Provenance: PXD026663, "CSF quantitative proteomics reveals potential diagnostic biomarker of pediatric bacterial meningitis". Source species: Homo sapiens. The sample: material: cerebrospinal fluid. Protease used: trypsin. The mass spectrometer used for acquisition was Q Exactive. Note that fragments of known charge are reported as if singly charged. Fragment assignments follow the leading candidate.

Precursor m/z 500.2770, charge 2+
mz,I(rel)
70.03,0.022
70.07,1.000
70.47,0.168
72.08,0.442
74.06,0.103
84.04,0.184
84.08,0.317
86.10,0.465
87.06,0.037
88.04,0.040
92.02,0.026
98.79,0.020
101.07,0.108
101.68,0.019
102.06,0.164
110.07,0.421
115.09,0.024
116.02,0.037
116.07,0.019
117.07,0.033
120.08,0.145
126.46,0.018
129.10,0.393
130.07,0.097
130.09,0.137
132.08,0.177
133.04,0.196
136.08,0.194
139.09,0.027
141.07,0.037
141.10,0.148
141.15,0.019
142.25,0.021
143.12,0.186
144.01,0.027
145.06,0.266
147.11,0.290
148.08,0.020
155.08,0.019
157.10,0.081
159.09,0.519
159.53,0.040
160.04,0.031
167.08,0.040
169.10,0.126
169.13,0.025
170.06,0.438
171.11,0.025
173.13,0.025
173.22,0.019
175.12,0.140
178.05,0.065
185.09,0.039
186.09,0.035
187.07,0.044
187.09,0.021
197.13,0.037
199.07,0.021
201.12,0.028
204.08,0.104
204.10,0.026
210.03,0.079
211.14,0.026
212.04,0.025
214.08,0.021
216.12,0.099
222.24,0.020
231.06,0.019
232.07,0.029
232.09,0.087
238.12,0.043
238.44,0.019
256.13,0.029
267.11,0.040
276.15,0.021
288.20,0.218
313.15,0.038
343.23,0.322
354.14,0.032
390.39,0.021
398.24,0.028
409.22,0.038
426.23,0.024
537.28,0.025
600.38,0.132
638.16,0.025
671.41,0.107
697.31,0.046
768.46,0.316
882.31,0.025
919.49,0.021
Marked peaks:
- y1 +K, 147.11
- y3 +PV, 343.23
- y6 +SGI, 600.38
- y7 +A, 671.41
- y8 +P, 768.46
- b2 +SG, 145.06
- b3 +S, 232.09
- y1-H2O, 129.10
- y1-NH3, 130.09
- b3-H2O, 214.08
- a2, 117.07
- a3, 204.10
- int SPA-H2O, 238.12
- int SPA, 256.13
- int GSPA, 313.15
- int PASGI, 426.23
- imm. P, 70.07
- imm. V, 72.08
- imm. K-NH3, 84.08
- imm. L/I, 86.10
Likeliest peptide: SGSPASGIPVK
Probability: 99%
Other possibilities: none
Modified residues: none
Chemical formula: C43H74N12O15
Precursor error: -0.2 ppm
Explained intensity: 45%
Backbone bonds with an ion: 6 of 10
Precursor neutral mass: 998.539 Da
Peptide ends: one end was not made by the enzyme
Order not shown by the fragments: S1-G2, S6-I8, P9-V10